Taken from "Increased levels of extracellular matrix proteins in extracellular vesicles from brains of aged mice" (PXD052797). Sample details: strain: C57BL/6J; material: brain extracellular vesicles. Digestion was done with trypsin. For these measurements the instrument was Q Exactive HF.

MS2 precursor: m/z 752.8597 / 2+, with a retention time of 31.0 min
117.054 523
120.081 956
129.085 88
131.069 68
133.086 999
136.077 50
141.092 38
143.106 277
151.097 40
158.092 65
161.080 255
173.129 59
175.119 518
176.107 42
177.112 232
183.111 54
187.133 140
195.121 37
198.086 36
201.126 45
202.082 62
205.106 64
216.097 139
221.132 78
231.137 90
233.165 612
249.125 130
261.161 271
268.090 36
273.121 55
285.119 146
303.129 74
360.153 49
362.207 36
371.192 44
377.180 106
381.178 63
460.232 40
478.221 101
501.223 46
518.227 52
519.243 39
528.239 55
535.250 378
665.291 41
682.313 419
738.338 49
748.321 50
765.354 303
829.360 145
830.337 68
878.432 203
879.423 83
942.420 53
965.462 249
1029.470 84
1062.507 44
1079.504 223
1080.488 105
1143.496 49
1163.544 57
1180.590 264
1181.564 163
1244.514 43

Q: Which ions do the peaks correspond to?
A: 120.08 (Imm-F), 158.09 (y1-NH3), 175.12 (y1), 233.17 (a2), 261.16 (b2), 273.12 (y2-NH3), 285.12 (int TNS-H2O), 303.13 (int TNS), 360.15 (y3-NH3), 362.21 (b3), 377.18 (y3), 478.22 (y4), 518.23 (y5-NH3), 535.25 (y5), 665.29 (y6-NH3), 682.31 (y6), 765.35 (y7-CH4SO), 829.36 (y7), 942.42 (y8), 1029.47 (y9), 1143.50 (y10)

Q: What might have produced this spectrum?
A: IFTNSLM[+15.9949]FGTSDR
Reliability: high